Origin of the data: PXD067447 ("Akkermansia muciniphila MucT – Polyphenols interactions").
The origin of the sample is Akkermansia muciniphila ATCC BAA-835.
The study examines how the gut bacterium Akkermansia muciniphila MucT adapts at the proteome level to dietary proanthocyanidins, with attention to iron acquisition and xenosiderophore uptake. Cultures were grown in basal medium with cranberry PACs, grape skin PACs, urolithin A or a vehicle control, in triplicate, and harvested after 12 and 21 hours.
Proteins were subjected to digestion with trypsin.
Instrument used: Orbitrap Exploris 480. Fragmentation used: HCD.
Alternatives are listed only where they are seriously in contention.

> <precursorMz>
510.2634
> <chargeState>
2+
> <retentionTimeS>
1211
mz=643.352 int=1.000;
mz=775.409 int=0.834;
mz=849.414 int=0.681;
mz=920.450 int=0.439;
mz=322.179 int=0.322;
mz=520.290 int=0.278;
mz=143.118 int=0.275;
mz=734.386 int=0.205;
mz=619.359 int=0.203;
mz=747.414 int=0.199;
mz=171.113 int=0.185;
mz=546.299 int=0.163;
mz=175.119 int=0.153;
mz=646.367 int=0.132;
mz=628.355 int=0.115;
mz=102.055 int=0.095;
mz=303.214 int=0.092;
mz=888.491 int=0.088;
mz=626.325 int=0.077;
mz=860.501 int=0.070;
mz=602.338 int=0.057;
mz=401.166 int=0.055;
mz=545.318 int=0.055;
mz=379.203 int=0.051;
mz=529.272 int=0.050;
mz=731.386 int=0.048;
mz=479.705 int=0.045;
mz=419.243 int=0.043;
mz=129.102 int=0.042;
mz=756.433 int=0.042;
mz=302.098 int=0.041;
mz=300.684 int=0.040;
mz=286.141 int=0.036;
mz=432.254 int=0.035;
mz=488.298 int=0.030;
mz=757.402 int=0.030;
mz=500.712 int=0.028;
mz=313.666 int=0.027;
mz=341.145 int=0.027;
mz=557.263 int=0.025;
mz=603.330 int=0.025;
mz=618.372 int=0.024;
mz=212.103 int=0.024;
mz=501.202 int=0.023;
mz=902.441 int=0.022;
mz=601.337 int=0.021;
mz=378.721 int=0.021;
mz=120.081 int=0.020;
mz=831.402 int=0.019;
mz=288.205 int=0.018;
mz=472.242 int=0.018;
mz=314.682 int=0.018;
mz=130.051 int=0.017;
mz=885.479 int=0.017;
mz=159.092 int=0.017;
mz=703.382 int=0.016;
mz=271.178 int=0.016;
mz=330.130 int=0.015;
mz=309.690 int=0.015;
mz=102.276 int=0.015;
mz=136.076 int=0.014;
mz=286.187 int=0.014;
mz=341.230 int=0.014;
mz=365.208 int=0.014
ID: VADDVTMIR (99%)
Mods: none
Elemental formula: C42H74N12O15S
Theoretical neutral mass: 1018.5117 Da
Error: +0.5 ppm
Explained intensity: 40%
Protein match: Outer membrane protein assembly factor BamA (Amuc_1053, B2UQZ4)
Protein's organism: Akkermansia muciniphila
Peak annotations: 175.119 y1, 288.205 y2, 419.243 y3, 520.290 y4, 619.359 y5, 734.386 y6, 849.414 y7, 920.450 y8, 171.113 b2, 286.141 b3, 401.166 b4, 271.178 y2-NH3, 602.338 y5-NH3, 831.402 y7-H2O, 902.441 y8-H2O, 143.118 a2, 302.098 internal-ADD, 330.130 internal-DDV
Likely co-fragmented peptide: ARLFGTEIPNEKR [z=3] - 303.214 y2, 341.230 b3, 432.254 y3, 488.298 b4, 545.318 b5, 546.299 y4, 643.352 y5, 646.367 b6, 756.433 y6, 775.409 b7, 885.479 y7, 888.491 b8